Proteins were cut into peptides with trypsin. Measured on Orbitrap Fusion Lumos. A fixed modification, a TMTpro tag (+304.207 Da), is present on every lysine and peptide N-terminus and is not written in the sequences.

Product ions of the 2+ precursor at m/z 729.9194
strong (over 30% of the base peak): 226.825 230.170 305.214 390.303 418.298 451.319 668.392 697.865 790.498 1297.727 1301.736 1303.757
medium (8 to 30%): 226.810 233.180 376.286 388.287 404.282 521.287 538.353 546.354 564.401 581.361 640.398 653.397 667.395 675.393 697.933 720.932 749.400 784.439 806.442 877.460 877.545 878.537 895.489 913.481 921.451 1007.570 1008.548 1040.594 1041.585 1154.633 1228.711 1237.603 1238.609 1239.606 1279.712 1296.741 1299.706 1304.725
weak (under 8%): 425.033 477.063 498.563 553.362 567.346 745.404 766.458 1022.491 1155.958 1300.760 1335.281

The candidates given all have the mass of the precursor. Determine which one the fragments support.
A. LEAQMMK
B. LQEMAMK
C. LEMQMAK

(B)
Count of matched b and y ions: 3 for A, 9 for B and 4 for C.

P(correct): 99%
Explained peaks:
418.298,b1+
451.319,y1+
305.214,whole tag
390.303,a1+
675.393,b3+
653.397,y3+
784.439,y4+
806.442,b4+
877.460,b5+
913.481,y5+
546.354,b2+